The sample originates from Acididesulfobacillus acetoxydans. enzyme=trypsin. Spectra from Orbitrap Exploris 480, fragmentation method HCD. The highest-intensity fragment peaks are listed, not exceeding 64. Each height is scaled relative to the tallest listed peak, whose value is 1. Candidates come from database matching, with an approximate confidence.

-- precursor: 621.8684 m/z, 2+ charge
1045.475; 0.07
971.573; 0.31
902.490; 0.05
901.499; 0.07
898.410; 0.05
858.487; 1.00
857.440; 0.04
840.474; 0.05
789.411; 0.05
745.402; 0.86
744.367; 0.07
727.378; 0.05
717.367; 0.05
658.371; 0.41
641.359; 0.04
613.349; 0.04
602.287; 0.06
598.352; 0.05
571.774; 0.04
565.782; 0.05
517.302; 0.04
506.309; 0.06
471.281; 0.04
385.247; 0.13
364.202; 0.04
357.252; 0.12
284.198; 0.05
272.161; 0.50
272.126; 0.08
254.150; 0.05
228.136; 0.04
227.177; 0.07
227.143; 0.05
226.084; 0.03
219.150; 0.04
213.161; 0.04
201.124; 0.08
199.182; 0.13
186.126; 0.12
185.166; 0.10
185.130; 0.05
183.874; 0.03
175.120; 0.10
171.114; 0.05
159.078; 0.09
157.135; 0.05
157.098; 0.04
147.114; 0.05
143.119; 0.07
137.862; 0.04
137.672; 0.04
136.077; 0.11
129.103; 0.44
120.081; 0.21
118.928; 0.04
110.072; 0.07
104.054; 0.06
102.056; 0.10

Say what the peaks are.
175.120 = y1 +R | 658.371 = y5 | 745.402 = y6 +S | 858.487 = y7 +L | 971.573 = y8 +I | 159.078 = b2 +TG | 272.161 = b3 +L | 385.247 = b4 +I | 364.202 = y6-H2O(2+) | 840.474 = y7-H2O | 254.150 = b3-H2O | 357.252 = a4 | 613.349 = parent-NH3(2+) | 143.119 = int(GL-CO) | 171.114 = int(GL) | 199.182 = int(LI-CO) | 201.124 = int(LS) | 227.177 = int(LI) | 284.198 = int(GLI)

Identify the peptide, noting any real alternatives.
TGLILSPTVWR, confident

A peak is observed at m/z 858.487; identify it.
The ion y7 gives the peak at m/z 858.487; it corresponds to the last 7 residues (LSPTVWR), charge 1+.

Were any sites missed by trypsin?
Missed sites: 0.

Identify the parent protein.
4Fe-4S ferredoxin iron-sulfur binding domain protein (DEACI_2638, A0A8S0XXX1), residues 223 to 233.

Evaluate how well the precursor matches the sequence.
Calculated m/z: 621.8639; error: +7.3 ppm.